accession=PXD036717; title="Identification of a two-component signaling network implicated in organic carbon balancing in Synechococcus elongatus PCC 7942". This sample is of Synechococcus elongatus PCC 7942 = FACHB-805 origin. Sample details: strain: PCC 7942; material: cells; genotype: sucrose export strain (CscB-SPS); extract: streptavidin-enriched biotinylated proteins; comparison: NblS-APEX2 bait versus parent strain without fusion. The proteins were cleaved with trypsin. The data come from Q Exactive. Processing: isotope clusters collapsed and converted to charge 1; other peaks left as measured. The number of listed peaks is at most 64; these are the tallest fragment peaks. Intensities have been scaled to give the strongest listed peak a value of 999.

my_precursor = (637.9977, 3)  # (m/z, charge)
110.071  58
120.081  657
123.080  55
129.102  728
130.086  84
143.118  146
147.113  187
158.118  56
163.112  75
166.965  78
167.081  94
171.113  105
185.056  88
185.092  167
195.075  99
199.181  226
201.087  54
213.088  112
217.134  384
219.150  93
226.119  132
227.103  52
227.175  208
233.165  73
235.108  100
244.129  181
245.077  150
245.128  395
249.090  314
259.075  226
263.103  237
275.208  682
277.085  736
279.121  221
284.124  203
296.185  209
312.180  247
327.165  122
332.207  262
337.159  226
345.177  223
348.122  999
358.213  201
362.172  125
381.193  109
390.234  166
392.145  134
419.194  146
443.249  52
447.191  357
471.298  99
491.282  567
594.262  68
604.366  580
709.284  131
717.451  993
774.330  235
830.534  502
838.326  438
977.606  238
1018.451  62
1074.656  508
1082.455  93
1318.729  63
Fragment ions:
- y1, 147.113
- y2, 275.208
- y3, 390.234
- y4, 491.282
- y5, 604.366
- y6, 717.451
- y7, 830.534
- y8, 977.606
- y9, 1074.656
- y11, 1318.729
- b2, 277.085
- b3, 348.122
- b4, 447.191
- b5, 594.262
- b6, 709.284
- b7, 838.326
- b9, 1082.455
- y1-H2O, 129.102
- y1-NH3, 130.086
- b2-CH4SO, 213.088
- b2-H2O, 259.075
- b3-CH4SO, 284.124
- b7-CH4SO, 774.330
- b9-CH4SO, 1018.451
- a2, 249.090
- a4, 419.194
- internal AV-CO, 143.118
- internal AV, 171.113
- internal IL-CO, 199.181
- internal EA, 201.087
- internal PF-CO, 217.134
- internal EP, 227.103
- internal IL, 227.175
- internal FD-CO, 235.108
- internal DK, 244.129
- internal DE, 245.077
- internal PF, 245.128
- internal FD, 263.103
- internal TDK-H2O, 327.165
- internal TDK, 345.177
- internal PFI, 358.213
- internal VFD, 362.172
- internal FDE, 392.145
- internal LITD, 443.249
- internal PFIL, 471.298
- F immonium, 120.081
Leading candidate: M(+15.99)EAVFDEPFILITDKK
Estimated probability: 99%
Other possibilities: n/a
Modifications: oxidation on M1
Elemental formula: C88H138N18O27S
Precursor error: +0.7 ppm
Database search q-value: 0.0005
Precursor neutral mass: 1910.971 Da